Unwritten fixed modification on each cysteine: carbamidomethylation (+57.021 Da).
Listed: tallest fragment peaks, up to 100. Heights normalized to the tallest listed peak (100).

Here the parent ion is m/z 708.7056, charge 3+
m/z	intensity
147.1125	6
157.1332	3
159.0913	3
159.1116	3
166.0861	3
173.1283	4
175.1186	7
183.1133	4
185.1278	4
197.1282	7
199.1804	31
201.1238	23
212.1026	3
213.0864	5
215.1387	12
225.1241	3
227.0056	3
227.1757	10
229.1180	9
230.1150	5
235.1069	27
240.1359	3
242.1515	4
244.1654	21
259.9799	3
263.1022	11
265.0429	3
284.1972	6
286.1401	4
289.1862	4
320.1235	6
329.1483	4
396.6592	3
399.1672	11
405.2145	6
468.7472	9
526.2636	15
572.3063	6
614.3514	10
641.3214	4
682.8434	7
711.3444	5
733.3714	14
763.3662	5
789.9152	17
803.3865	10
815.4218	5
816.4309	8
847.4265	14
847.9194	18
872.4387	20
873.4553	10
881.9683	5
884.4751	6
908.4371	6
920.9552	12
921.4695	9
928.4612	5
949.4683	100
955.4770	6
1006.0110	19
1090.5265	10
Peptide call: ILGFDITVVDDREEFVTR (0.99)
Precursor mass error: +2.4 ppm
Share of listed intensity explained: 60%
Bond coverage: 10 of 17
Measured neutral mass: 2123.095 Da
Order not fixed by the main ion series: V8-D10, R12-T17
Peak labels: 949.47 [y16++], 199.18 [a2], 235.11 [int(FD-CO)], 201.12 [int(TV)], 1006.01 [y17++], 789.92 [y13++], 526.26 [y8++], 733.37 [y12++], 847.43 [y14++], 920.96 [y15++], 215.14 [int(IT)], 263.10 [int(FD)], 227.18 [b2], 468.75 [y7++], 229.12 [int(DI)], 175.12 [y1], 682.84 [y11++], 197.13 [int(IT-H2O)], 320.12 [int(GFD)], 284.20 [b3], 763.37 [y6-NH3], 183.11 [int(TV-H2O)], 173.13 [int(TV-CO)]

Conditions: Organisms in this study: Anaerostipes caccae and Pseudoramibacter alactolyticus. Sample details: material: cells; time: mid-exponential phase. Proteolysis was carried out with trypsin. MS instrument: Q Exactive | fragmentation: HCD.